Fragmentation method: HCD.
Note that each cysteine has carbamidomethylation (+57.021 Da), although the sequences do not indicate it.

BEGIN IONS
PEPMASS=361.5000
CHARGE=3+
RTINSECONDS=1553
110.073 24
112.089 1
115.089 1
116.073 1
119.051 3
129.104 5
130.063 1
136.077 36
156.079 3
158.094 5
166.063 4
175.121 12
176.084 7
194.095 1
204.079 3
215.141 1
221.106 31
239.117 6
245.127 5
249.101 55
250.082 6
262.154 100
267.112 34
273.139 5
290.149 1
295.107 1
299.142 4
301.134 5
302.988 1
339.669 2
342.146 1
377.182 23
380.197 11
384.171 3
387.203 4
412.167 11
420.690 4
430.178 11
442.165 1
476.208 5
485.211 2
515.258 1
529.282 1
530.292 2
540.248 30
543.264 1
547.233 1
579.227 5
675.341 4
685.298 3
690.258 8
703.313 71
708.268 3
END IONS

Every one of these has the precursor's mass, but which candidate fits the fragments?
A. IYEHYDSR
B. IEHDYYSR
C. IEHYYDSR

C
Ion types: b and y; matched: 6 for A, 6 for B and 9 for C.

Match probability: 90%
Identified fragments: 110.07 Imm-H, 112.09 Imm-R-17, 136.08 Imm-Y, 158.09 y_1-17, 175.12 y_1, 215.14 a_2, 239.12 int(EH-28), 245.13 y_2-17, 249.10 int(EH-18), 262.15 y_2, 267.11 int(EH), 273.14 int(HY-28), 301.13 int(HY), 377.18 y_3, 380.20 b_3, 412.17 int(EHY-18), 420.69 y_6(2+), 430.18 int(EHY), 442.17 int(YYD), 476.21 y_7-18(2+), 485.21 y_7(2+), 540.25 y_4, 543.26 b_4, 579.23 int(HYYD), 685.30 y_5-18, 703.31 y_5